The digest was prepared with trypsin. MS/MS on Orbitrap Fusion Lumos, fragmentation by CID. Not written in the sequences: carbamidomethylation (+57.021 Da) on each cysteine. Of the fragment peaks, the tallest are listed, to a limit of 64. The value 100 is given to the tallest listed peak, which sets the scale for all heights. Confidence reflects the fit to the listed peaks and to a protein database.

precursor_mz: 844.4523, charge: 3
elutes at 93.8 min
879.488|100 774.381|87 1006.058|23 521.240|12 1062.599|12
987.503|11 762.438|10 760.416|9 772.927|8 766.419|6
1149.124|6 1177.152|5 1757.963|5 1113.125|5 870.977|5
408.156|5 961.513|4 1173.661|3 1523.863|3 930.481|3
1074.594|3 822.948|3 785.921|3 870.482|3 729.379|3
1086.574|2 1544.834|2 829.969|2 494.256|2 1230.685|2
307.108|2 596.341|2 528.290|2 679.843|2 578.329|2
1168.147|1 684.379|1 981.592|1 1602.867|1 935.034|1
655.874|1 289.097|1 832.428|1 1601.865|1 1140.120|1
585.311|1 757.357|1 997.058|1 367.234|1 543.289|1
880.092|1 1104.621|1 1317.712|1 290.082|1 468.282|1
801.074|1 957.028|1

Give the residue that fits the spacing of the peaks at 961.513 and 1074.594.
They sit 113.081 apart, and that matches leucine or isoleucine (L/I) (residue mass 113.084).

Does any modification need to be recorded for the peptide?
No, none to report.

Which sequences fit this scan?
YAPFNAIALLVGSQVGRPGVLTQC
Match confidence: 0.99
Could also be: none

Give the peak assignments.
289.097	y2-H2O
290.082	y2-NH3
307.108	y2
367.234	internal-PGVL
408.156	y3
468.282	internal-PGVLT
494.256	y9++
521.240	y4
543.289	internal-PFNAI
596.341	internal-PGVLTQ
679.843	y13++
729.379	y14++
757.357	y7-NH3
766.419	y22+++
774.381	y7
785.921	y15++
870.482	b17-H2O++
870.977	b17-NH3++
879.488	b17++
930.481	y8
961.513	b9
987.503	y9
997.058	b20-H2O++
1006.058	b20++
1062.599	b21++
1074.594	b10
1086.574	y10
1104.621	b22-NH3++
1113.125	b22++
1140.120	y22-H2O++
1149.124	y22++
1168.147	b23-H2O++
1173.661	b11
1177.152	b23++
1230.685	b12
1317.712	b13
1544.834	b15
1601.865	b16
1602.867	b16 isotope
1757.963	b17